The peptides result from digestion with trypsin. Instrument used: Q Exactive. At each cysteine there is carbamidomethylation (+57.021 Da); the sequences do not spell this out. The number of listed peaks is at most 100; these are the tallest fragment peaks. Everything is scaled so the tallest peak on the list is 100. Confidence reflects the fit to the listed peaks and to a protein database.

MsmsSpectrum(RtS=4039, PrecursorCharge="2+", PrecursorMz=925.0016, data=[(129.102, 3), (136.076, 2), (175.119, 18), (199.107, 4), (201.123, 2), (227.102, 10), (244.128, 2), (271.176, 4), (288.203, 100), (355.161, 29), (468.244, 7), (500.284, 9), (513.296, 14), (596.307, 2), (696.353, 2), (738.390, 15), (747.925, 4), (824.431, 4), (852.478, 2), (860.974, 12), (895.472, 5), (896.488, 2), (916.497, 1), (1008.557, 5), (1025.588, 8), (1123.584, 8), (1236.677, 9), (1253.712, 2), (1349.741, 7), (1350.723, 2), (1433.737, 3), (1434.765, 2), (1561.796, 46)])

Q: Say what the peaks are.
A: y(1) +R = 175.12; y(2) +L = 288.20; y(4) +PD = 500.28; y(9) = 1025.59; y(9)(2+) = 513.30; y(11) +LD = 1253.71; y(13)(2+) +QI = 747.93; y(15)(2+) +PE = 860.97; y(16)(2+) +A = 896.49; b(4) = 355.16; b(6) +QI = 596.31; b(8) +LD = 824.43; b(13) = 1349.74; b(15) +PD = 1561.80; y(2)-NH3 = 271.18; y(8)-NH3 = 895.47; y(9)-NH3 = 1008.56; y(10)-NH3 = 1123.58; y(11)-NH3 = 1236.68; precursor-NH3(2+) = 916.50; PE-CO internal = 199.11; PE internal = 227.10; PEQI internal = 468.24; PEQILD internal = 696.35

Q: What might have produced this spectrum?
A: GAPEQILDLANARPDLR
Confidence in the match: confident, 98%

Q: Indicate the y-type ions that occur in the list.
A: y1, y2, y4, y9, y11, y13, y15 and y16.

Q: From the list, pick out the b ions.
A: b4, b6, b8, b13 and b15.

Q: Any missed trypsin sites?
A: It has none.

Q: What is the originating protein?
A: ATPase 1, plasma membrane-type (AHA1, P20649), residues 424 to 440 (other genes whose proteins hold it: 1).